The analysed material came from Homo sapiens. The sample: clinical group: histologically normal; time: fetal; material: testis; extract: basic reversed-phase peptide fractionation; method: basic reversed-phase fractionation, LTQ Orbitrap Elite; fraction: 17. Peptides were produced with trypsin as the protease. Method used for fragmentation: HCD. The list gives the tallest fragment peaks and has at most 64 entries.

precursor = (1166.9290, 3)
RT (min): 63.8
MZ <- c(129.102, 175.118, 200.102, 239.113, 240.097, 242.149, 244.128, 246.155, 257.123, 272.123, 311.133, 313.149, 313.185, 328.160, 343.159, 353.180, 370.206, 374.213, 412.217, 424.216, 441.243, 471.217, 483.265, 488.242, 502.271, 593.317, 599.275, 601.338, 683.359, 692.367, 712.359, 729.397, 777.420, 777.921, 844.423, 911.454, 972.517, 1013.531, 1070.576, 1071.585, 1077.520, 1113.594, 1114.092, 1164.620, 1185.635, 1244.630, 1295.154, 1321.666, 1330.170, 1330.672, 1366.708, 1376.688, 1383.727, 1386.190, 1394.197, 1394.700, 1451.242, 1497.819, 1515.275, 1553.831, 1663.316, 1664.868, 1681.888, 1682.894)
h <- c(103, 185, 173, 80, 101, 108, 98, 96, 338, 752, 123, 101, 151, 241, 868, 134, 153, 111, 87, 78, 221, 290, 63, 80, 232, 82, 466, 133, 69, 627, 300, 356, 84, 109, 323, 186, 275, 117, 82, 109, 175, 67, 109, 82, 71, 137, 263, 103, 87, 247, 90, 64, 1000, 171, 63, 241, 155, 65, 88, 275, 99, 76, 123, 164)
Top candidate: [Carbamyl]-DIAQQLQATC[Carbamidomethyl]TSLGSSIQGLPTNVKDQVQQAR
Estimated probability: 0.99
Not ruled out: none
Mods: carbamylation on the N-terminus and carbamidomethylation on C10; Theoretical neutral mass: 3497.7533 Da; Intensity explained: 81%; Protein: Perilipin-3 (PLIN3, O60664); Species: Homo sapiens; Neutral mass: 3497.765 Da
Marked peaks:
y1 +R: 175.118
y2 +A: 246.155
y3 +Q: 374.213
y4 +Q: 502.271
y5 +V: 601.338
y6 +Q: 729.397
y7 +D: 844.423
y8 +K: 972.517
y9 +V: 1071.585
y10 +N: 1185.635
y10++: 593.317
y12 +PT: 1383.727
y12++: 692.367
y14 +GL: 1553.831
y14++: 777.420
y15 +Q: 1681.888
y19++: 1013.531
y21++ +SL: 1113.594
y25++: 1330.170
y26++ +Q: 1394.197
b2 +[Carbamyl]-DI: 272.123
b3 +A: 343.159
b4 +Q: 471.217
b5 +Q: 599.275
b6 +L: 712.359
b8 +QA: 911.454
y12-NH3: 1366.708
y12-H2O++: 683.359
y15-NH3: 1664.868
y25-NH3++: 1321.666
a2: 244.128
internal AQ: 200.102
internal QL: 242.149
internal QQ: 257.123
internal PTN: 313.149
internal IAQ: 313.185
internal AQQ: 328.160
internal QQL: 370.206
internal PTNV: 412.217
internal IAQQ: 441.243
y14++ isotope: 777.921
y21++ isotope: 1114.092
y25++ isotope: 1330.672
y15 isotope: 1682.894